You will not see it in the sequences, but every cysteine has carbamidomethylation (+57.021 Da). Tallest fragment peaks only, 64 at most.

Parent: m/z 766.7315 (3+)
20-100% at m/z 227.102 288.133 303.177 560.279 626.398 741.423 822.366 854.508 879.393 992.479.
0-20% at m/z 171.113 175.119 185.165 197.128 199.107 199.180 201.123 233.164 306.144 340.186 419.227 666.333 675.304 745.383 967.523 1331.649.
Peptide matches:
1. AVANVNDIIAPEVIGFDAADQR - 0.90
Modified residues: none; Monoisotopic mass: 2297.1652 Da; Intensity explained: 57%; Bonds covered: 8 of 21; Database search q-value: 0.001
Identified fragments: y8 at 879.393, y2 at 303.177, PE internal at 227.102, y9 at 992.479, y5 at 560.279, y7 at 822.366, y6 at 675.304, b2 at 171.113, y1 at 175.119, PE-CO internal at 199.107

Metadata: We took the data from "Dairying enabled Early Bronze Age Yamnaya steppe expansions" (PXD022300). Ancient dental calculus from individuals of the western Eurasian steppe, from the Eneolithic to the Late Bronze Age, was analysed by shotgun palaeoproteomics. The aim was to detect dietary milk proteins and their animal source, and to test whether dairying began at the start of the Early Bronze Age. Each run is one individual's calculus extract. Conditions of this sample: organism: Homo sapiens; material: dental calculus (ancient). Protease for the digest: trypsin. Acquisition instrument: Q Exactive HF.